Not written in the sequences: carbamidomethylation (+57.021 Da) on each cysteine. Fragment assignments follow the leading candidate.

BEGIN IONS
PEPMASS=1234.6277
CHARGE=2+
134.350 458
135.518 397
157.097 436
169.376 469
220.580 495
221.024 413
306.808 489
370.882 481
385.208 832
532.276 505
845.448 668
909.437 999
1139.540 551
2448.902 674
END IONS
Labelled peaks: 909.437: y8 | 157.097: b1 +[+43.0058]-L | 385.208: b3 +LD | 532.276: b4 +F | 845.448: y8-CH4SO
Proposed peptide: [+43.0058]-LLDFGSLSNLQVTQPTVGM[+15.9949]NFK
Estimated confidence: uncertain
Measured neutral mass: 2467.241 Da

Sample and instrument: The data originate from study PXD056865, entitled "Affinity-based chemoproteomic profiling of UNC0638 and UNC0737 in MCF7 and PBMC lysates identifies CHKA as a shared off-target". organism=Homo sapiens. Recorded for this sample: strain: MCF7; material: whole cell lysate; extract: affinity pull-down on immobilised UNC0965 (biotinylated UNC0638). The peptides result from digestion with trypsin. MS/MS acquired on Q Exactive. Fragment m/z values are singly charged equivalents where a charge could be assigned, and as recorded otherwise.